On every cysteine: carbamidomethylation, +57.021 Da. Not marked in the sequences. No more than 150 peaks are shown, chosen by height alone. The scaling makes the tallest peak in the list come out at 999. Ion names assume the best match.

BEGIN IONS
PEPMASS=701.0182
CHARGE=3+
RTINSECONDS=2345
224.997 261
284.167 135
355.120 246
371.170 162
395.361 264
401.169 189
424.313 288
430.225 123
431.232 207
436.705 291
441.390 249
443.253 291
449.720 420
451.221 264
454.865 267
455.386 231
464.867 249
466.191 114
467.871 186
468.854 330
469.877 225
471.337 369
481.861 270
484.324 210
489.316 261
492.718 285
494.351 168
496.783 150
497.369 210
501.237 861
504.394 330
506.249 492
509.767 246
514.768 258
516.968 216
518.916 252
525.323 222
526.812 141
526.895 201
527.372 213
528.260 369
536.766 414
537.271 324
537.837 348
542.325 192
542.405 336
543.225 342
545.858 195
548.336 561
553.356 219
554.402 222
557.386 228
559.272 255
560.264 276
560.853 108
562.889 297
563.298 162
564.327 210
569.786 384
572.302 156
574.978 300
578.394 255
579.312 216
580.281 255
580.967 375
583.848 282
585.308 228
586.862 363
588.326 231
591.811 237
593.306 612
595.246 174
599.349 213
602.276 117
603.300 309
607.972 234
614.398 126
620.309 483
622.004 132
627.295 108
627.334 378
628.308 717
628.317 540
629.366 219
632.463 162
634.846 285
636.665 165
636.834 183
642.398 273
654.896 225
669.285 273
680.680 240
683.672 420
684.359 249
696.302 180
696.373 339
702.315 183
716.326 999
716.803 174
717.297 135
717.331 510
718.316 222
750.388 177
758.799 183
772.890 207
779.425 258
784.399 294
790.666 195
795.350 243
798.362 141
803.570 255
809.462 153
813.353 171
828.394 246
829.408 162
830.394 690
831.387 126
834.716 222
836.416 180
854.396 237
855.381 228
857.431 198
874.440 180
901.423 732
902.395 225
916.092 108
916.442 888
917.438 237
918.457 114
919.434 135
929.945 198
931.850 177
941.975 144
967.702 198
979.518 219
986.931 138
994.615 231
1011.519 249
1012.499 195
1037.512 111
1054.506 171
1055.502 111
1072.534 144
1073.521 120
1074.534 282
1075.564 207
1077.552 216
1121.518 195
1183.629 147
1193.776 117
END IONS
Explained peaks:
- b_4, 430.225
- y_8-H2O++, 449.720
- y_4, 501.237
- b_10-NH3++, 528.260
- b_10++, 536.766
- b_10++ M+1, 537.271
- b_5, 559.272
- y_10-H2O++, 591.811
- b_11++, 593.306
- y_5, 602.276
- y_11-H2O++, 627.334
- b_12-NH3++, 628.308
- b_12++, 636.834
- b_13-H2O++, 684.359
- y_6, 716.326
- y_6 M+1, 717.331
- b_14++, 750.388
- b_8-NH3, 813.353
- y_7, 829.408
- b_8, 830.394
- y_15++, 836.416
- b_9, 901.423
- y_8, 916.442
- y_8 M+1, 917.438
- y_17-H2O++, 941.975
- y_9-H2O, 1011.519
- y_9-NH3, 1012.499
- b_10-H2O, 1054.506
- b_10-H2O M+1, 1055.502
- b_10, 1072.534
Best candidate: SLTQEDGVAK(carb)LSINTPDNR
Confidence: 0.40

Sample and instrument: Enzyme: trypsin. The instrument in this experiment was maXis.